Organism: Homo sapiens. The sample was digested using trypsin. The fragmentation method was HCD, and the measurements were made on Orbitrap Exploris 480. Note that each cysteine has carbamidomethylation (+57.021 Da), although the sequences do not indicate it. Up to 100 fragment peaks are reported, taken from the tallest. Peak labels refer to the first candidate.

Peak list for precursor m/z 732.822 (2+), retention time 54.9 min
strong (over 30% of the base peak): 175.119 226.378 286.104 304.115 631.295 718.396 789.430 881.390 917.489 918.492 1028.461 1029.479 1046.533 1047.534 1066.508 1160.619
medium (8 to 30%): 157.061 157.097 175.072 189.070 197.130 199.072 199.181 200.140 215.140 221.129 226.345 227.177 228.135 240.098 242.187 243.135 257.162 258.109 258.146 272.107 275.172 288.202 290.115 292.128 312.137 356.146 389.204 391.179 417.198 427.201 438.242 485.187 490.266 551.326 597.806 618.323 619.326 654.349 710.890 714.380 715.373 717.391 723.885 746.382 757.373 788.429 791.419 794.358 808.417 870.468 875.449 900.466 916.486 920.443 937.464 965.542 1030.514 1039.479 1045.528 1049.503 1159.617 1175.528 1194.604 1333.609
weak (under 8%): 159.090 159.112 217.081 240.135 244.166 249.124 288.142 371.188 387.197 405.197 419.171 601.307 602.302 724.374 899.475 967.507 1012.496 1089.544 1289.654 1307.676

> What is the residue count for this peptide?
It has 12 residues.

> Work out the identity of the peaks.
405.197 y3
631.295 y5
794.358 y6
881.390 y7
1028.461 y8
1175.528 y9
1333.609 y11
189.070 b2
290.115 b3
258.146 y2-18
272.107 b3-18
419.171 b4-18

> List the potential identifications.
MGTFFSYPEEEK - 0.99
Apparently also in the isolation window: SSEIEQAVQSLDR, 2+, precursor 731.36. Ions: b2 175.072, y1 175.119, b3 304.115, b4 417.198, y4 490.266, y5 618.323, y6 717.391, y7 788.429, y8 916.486, y9 1045.528